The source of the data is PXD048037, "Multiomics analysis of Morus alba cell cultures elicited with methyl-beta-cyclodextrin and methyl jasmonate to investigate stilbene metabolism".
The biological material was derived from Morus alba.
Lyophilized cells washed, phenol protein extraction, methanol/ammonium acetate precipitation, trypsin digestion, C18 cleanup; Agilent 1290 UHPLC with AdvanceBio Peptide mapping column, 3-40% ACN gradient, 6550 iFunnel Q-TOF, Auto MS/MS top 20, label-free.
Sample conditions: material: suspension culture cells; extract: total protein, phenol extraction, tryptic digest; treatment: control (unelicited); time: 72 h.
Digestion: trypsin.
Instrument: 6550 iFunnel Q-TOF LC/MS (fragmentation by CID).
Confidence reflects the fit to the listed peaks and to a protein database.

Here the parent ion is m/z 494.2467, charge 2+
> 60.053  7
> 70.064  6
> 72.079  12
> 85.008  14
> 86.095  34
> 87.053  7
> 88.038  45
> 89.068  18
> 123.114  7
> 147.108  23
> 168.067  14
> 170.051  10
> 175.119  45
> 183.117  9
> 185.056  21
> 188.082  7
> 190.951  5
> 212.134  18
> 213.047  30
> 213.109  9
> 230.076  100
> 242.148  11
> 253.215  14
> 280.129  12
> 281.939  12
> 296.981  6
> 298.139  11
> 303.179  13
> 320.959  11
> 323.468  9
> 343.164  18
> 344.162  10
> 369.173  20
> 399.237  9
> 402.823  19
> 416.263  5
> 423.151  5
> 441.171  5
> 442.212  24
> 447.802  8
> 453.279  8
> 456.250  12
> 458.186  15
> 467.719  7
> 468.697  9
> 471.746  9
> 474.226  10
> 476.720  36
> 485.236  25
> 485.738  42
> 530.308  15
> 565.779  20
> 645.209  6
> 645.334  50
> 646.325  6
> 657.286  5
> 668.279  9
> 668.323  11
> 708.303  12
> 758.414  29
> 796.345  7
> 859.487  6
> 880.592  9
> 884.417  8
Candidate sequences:
1) NDDIGGQIR 0.55
2) NDIDGGQIR 0.30
3) anything else 0.15
Fragment annotation (best match): 175.12 y1+, 416.26 y3+, 530.31 y5+, 758.41 y7+, 230.08 b2+, 458.19 b4+, 399.24 y3-NH3+, 456.25 y4-NH3+, 213.05 b2-NH3+, 796.35 b8-NH3+, 485.24 p-H2O++, 485.74 p-NH3++, 86.10 L/I immonium, 88.04 D immonium